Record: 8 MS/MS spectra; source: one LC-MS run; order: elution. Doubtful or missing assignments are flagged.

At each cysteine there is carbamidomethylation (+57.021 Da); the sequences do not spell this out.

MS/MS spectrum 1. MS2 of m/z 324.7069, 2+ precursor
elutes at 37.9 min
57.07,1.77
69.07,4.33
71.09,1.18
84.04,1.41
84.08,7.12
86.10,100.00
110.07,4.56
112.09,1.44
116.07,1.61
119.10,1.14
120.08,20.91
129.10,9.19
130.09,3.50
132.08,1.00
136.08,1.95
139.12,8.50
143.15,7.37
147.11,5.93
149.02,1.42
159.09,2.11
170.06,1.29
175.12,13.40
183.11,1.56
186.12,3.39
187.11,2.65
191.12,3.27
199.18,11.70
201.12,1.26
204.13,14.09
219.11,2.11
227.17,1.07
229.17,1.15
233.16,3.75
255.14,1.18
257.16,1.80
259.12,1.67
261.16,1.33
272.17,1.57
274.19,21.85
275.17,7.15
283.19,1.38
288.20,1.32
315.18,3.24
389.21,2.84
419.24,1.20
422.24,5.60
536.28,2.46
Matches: unknown

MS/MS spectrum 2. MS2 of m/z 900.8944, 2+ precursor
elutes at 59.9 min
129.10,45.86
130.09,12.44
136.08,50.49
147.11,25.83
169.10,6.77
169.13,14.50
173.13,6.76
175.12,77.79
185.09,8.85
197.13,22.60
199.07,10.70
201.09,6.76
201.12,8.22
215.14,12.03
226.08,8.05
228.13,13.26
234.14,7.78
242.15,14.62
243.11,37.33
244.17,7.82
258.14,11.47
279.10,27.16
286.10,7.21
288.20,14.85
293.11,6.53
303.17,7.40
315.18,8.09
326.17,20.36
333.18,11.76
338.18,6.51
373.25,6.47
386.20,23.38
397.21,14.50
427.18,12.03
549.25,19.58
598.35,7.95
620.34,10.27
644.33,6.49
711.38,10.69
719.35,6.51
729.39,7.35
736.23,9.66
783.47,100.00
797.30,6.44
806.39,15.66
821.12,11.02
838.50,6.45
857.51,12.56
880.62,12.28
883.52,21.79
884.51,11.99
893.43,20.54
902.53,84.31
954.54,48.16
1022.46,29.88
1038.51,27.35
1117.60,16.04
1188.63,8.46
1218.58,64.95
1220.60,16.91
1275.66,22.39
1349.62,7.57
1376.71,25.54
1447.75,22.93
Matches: unassigned

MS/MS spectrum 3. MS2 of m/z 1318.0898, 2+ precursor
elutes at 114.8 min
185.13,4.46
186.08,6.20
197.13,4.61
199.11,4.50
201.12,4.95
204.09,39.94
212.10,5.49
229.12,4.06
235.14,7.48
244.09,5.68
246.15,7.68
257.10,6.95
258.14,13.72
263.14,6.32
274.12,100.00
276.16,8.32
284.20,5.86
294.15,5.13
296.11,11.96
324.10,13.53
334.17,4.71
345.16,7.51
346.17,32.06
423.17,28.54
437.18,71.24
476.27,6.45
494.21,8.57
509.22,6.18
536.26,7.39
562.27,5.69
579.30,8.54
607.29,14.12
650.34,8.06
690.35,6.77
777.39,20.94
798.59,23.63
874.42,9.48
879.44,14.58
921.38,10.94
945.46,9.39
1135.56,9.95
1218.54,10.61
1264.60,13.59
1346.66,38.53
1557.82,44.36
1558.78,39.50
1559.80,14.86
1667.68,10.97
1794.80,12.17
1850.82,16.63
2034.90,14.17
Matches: unassigned

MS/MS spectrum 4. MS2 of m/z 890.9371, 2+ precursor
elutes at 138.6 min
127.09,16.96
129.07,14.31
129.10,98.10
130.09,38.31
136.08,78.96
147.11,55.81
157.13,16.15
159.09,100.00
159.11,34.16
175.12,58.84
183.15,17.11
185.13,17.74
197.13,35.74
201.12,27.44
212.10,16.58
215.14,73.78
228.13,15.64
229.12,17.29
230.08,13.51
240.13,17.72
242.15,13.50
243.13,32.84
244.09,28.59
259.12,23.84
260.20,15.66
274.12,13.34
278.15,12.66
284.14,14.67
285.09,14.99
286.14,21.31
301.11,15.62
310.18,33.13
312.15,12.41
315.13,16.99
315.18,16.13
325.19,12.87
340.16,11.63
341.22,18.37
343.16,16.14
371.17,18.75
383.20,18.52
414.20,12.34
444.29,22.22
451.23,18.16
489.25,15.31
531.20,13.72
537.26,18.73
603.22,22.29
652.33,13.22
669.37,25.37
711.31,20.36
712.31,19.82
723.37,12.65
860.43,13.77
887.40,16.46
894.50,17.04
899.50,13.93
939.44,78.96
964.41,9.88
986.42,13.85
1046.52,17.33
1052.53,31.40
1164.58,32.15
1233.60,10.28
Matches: no peptide assigned

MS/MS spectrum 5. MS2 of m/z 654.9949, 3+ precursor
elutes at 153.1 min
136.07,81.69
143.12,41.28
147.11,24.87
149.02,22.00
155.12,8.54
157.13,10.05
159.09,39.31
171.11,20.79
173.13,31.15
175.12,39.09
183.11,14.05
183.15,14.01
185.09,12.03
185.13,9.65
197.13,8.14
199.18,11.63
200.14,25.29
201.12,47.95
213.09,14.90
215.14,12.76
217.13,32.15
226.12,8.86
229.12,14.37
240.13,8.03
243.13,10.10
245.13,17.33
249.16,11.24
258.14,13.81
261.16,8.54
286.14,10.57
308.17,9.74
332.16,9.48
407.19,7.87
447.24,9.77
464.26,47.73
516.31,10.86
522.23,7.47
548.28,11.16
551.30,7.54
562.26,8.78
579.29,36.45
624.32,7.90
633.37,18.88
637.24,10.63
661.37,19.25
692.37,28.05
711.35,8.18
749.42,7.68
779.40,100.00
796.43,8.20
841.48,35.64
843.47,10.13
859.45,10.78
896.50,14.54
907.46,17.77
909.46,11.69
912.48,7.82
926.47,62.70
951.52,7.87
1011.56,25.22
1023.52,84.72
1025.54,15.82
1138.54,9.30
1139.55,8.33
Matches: no reliable match
Part of the spectrum fits: GIDPFSLDAFAR (2+), giving b2 = 171.11, y1 = 175.12, b3 = 286.14, y4 = 464.26, y5 = 579.29, y6 = 692.37, y7 = 779.40, y8 = 926.47, y9 = 1023.52

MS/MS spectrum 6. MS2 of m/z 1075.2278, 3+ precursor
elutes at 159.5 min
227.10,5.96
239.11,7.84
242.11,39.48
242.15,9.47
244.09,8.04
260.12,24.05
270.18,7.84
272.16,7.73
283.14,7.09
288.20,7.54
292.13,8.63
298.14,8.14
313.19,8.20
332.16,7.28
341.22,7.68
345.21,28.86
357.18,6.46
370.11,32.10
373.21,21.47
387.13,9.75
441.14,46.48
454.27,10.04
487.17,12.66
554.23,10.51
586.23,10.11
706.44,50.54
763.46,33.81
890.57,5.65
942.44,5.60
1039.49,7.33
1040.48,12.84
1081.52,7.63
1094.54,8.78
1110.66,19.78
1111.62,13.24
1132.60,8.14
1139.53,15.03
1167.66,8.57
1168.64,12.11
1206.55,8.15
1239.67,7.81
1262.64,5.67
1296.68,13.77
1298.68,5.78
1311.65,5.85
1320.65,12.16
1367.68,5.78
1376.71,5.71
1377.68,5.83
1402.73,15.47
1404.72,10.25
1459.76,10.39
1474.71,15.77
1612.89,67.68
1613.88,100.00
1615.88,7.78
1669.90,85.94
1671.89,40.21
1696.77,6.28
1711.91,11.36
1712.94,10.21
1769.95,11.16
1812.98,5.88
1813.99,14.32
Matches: no reliable match

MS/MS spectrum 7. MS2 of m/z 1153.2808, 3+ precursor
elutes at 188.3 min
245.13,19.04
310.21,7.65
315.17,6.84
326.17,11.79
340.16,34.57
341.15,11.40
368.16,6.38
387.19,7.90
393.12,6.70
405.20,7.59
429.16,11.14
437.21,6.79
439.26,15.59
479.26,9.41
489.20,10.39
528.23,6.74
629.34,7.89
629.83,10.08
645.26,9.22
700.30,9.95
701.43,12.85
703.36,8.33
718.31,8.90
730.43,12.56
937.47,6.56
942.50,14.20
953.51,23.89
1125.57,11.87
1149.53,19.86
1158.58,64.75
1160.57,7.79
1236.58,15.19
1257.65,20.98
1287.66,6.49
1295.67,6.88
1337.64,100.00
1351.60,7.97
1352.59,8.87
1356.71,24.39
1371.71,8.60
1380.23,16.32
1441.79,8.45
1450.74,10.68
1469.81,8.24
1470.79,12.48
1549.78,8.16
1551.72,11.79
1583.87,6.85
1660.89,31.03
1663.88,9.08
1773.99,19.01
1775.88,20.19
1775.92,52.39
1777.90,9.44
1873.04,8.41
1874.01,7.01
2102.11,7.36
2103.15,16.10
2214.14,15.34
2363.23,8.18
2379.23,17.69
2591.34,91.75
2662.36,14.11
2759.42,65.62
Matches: none found

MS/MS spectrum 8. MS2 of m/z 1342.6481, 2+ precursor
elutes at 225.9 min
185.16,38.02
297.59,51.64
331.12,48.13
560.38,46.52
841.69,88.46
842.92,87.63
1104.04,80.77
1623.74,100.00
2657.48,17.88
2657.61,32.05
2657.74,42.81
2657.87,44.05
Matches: unidentified

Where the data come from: The sample is from Schistosoma mansoni. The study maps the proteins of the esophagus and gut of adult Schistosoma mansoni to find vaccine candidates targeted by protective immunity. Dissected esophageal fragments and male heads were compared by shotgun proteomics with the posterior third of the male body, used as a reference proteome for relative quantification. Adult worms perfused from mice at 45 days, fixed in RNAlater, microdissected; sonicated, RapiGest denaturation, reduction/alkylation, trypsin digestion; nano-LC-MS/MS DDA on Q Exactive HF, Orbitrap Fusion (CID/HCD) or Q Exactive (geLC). Conditions of this sample: material: male posterior third (back end); time: adult, 45 days after mouse infection; sex: male. Cleaved with trypsin.